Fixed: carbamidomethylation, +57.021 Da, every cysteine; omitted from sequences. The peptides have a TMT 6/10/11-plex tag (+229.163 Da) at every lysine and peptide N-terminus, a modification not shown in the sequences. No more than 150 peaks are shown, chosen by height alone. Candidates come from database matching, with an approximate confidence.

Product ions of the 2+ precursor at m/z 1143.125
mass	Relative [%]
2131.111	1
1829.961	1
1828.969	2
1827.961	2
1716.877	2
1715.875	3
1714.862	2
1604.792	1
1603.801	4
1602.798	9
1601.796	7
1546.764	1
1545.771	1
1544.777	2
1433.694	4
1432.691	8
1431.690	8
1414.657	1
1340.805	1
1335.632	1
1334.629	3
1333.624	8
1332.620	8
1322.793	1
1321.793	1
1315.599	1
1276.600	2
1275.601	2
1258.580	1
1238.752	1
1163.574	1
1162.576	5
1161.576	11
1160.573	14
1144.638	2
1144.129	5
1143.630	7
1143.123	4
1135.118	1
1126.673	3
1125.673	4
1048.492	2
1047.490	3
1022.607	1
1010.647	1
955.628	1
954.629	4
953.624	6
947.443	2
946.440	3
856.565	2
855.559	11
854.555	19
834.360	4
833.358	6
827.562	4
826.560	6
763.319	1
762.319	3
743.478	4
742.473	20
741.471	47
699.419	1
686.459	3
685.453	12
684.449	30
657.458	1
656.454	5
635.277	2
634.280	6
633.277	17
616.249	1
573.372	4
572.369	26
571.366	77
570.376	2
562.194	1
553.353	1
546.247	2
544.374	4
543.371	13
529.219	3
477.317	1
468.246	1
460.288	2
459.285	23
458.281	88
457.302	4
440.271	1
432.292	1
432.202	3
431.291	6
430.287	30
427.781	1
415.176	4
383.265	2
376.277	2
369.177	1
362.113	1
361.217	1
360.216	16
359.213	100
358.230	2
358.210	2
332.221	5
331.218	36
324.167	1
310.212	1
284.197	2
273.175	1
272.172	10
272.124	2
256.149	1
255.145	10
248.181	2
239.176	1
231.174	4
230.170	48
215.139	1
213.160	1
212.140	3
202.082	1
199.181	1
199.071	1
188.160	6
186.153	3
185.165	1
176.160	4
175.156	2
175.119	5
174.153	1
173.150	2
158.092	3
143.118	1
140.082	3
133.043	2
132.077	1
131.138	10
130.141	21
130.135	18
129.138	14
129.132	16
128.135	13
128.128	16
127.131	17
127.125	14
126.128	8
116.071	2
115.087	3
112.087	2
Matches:
#1 EVLLGIVGDLTIAESNCPR (99%)
Modifications: only the fixed ones | Molecular formula: C96[13C]4H170N25[15N]O32S | Calculated monoisotopic mass: 2284.2300 Da | Backbone bonds with an ion: 18 of 18 | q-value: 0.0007 | Taxon: Mus musculus | Measured neutral mass: 2284.235 Da | Stretches of unproven order: none
Assignments: 359.213 (b1), 458.281 (b2), 571.366 (b3), 230.170 (whole tag), 741.471 (b5), 331.218 (a1), 430.287 (a2), 684.449 (b4), 572.369 (b3 iso1), 459.285 (b2 iso1), 130.141 (tag reporter), 742.473 (b5 iso1), 854.555 (b6), 130.135 (tag reporter), 127.131 (tag reporter), 633.277 (y5), 360.216 (b1 iso1), 128.128 (tag reporter), 129.132 (tag reporter), 129.138 (tag reporter), 1160.573 (y10), 127.125 (tag reporter), 128.135 (tag reporter), 543.371 (a3), 685.453 (b4 iso1), 855.559 (b6 iso1), 1161.576 (y10 iso1), 255.145 (y2-NH3), 272.172 (y2), 131.138 (tag reporter), 1602.798 (y15 iso1), 1431.690 (y13), 1333.624 (y12 iso1), 1332.620 (y12), 126.128 (tag reporter), 1432.691 (y13 iso1), 1601.796 (y15), 1143.630 (parent++ iso1), 826.560 (a6), 953.624 (b7), 634.280 (y5 iso1), 431.291 (a2 iso1), 833.358 (y7), 175.119 (y1), 1162.576 (y10 iso2), 332.221 (a1 iso1), 656.454 (a4), 1144.129 (parent++ iso2), 231.174 (whole tag iso1), 1603.801 (y15 iso2), 1433.694 (y13 iso2), 743.478 (b5 iso2), 1143.123 (parent++), 954.629 (b7 iso1), 544.374 (a3 iso1), 827.562 (a6 iso1), 573.372 (b3 iso2), 415.176 (y3-NH3), 1125.673 (b9), 834.360 (y7 iso1), 1334.629 (y12 iso2), 946.440 (y8), 1047.490 (y9), 432.202 (y3), 158.092 (y1-NH3), 529.219 (y4-NH3), 1126.673 (b9 iso1), 762.319 (y6), 686.459 (b4 iso2), 460.288 (b2 iso2), 1144.638 (parent++ iso3), 284.197 (internal-LLG), 1275.601 (y11), 112.087 (imm R-NH3), 856.565 (b6 iso2), 1828.969 (y17 iso1), 546.247 (y4), 1048.492 (y9 iso1), 272.124 (internal-VGD), 1827.961 (y17), 1276.600 (y11 iso1), 1544.777 (y14), 947.443 (y8 iso1), 133.043 (imm C(cam)), 383.265 (internal-VLLG), 213.160 (internal-VL), 1545.771 (y14 iso1), 273.175 (y2 iso1), 440.271 (b2-H2O), 362.113 (internal-SNC), 657.458 (a4 iso1), 955.628 (b7 iso2), 1238.752 (b10), 1258.580 (y11-NH3), 1414.657 (y13-NH3), 616.249 (y5-NH3), 1604.792 (y15 iso3), 215.139 (internal-LT), 1010.647 (b8), 763.319 (y6 iso1), 256.149 (y2-NH3 iso1), 1315.599 (y12-NH3), 1829.961 (y17 iso2), 432.292 (a2 iso2), 361.217 (b1 iso2), 185.165 (internal-VL-CO), 1546.764 (y14 iso2), 1163.574 (y10 iso3), 1335.632 (y12 iso3), 202.082 (internal-SN), 1322.793 (b11-H2O iso1), 1321.793 (b11-H2O), 553.353 (b3-H2O)

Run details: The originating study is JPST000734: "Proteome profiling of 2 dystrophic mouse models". Species: Mus musculus. Experimental condition: strain: C57BL/6 background; material: tibialis anterior muscle; health: mixed: healthy and Duchenne muscular dystrophy models; time: 16 weeks of age; multiplexed genotypes: wild type, mdx, mdx52 (3 mice each); fraction: IEF fraction 19. Digestion enzyme: trypsin. Mass spectrometer: Q Exactive. Fragmentation method: HCD.